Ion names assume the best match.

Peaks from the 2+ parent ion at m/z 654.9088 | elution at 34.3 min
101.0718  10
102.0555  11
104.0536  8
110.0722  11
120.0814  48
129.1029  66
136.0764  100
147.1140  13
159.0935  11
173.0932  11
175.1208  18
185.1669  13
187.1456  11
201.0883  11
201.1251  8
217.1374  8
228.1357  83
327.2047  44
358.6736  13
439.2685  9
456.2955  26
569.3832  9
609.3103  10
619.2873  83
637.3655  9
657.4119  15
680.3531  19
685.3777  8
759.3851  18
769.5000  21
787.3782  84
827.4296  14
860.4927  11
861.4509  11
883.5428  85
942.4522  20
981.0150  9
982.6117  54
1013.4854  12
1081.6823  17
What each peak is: 175.1208 y1 | 456.2955 y4 | 569.3832 y5 | 769.5000 y7 | 883.5428 y8 | 982.6117 y9 | 1081.6823 y10 | 228.1357 b2 | 327.2047 b3 | 439.2685 y4-NH3
Peptide: LNVVNLSLPALR - secure, 99%
Modifications: none
Precursor error: +8.0 ppm
Share of listed intensity explained: 35%
Backbone bonds with an ion: 7 of 11
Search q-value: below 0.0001
From protein: Arginine utilization regulatory protein RocR (DEACI_2444, A0A8S0Y381)
Observed mass: 1307.803 Da
Residues the ladder does not order: L1-N2, L6-S7, P9-L11
Probable second peptide in the scan: RFEADPAYADFATMMVK (3+, m/z 654.98): 147.1140 y1 | 609.3103 y5 | 619.2873 b5 | 680.3531 y6 | 787.3782 b7 | 942.4522 y8 | 1013.4854 y9

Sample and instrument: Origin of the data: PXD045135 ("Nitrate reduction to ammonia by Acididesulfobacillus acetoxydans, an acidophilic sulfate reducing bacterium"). The analysed material came from Acididesulfobacillus acetoxydans. Digest: trypsin. Instrument: Orbitrap Exploris 480; fragmentation: HCD.